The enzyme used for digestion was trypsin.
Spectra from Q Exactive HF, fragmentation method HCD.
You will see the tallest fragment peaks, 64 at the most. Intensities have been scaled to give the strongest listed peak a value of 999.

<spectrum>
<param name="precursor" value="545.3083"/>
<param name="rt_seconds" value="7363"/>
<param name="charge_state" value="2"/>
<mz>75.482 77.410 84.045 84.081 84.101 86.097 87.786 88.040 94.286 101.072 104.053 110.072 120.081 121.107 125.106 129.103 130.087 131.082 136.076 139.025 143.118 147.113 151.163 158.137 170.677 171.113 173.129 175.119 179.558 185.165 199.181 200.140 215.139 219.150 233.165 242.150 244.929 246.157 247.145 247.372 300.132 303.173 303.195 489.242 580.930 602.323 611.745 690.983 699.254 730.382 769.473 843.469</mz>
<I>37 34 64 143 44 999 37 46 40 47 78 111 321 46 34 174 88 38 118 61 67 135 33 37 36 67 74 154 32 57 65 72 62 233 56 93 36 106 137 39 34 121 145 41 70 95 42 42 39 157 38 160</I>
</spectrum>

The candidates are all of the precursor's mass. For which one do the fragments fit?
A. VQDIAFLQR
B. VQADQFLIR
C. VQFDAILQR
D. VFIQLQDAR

Option D. The matched b and y ions number 2 for A, 1 for B, 2 for C and 7 for D.

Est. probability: 99%
Fragment annotation:
84.045 → immonium Q-NH3
86.097 → immonium L/I
88.040 → immonium D
101.072 → immonium Q
120.081 → immonium F
175.119 → y1
219.150 → a2
242.150 → internal-IQ
246.157 → y2
247.145 → b2
489.242 → y4
602.323 → y5
730.382 → y6
843.469 → y7